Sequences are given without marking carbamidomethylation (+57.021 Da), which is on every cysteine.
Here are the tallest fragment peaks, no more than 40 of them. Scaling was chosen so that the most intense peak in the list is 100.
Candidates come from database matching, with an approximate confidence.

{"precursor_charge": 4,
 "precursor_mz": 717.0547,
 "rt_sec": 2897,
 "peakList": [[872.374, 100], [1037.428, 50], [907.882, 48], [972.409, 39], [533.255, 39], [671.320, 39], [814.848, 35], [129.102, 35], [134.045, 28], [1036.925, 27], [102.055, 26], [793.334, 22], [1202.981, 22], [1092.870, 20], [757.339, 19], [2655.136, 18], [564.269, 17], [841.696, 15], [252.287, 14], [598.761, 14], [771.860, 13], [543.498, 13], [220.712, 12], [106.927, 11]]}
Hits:
1. ERLERENAEVDGDDDAEEMEAKAED | 0.90
Chemical formula: C112H177N33O53S; Calculated mass: 2864.1890 Da; Backbone bonds with an ion: 10 of 24; Source protein: Eukaryotic translation initiation factor 2 subunit 1 (EIF2S1, P05198); Location: 291-315; Species: Homo sapiens; Neutral mass: 2864.190 Da; Termini: one end was not made by the enzyme
Assigned peaks: 872.374: b15++ | 1037.428: b18++ 13C | 907.882: b16++ | 972.409: b17++ | 533.255: y5 | 671.320: b11++ | 814.848: b14++ | 134.045: y1 | 1036.925: b18++ | 102.055: a1 | 793.334: y7 | 757.339: b13++ | 564.269: b9++

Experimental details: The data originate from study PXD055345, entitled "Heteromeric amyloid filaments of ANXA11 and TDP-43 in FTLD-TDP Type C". The sample was obtained from Homo sapiens. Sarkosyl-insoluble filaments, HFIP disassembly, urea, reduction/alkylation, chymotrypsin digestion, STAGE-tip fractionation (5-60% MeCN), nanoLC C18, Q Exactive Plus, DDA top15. The digestion used chymotrypsin. MS instrument: Q Exactive Plus | fragmentation: HCD.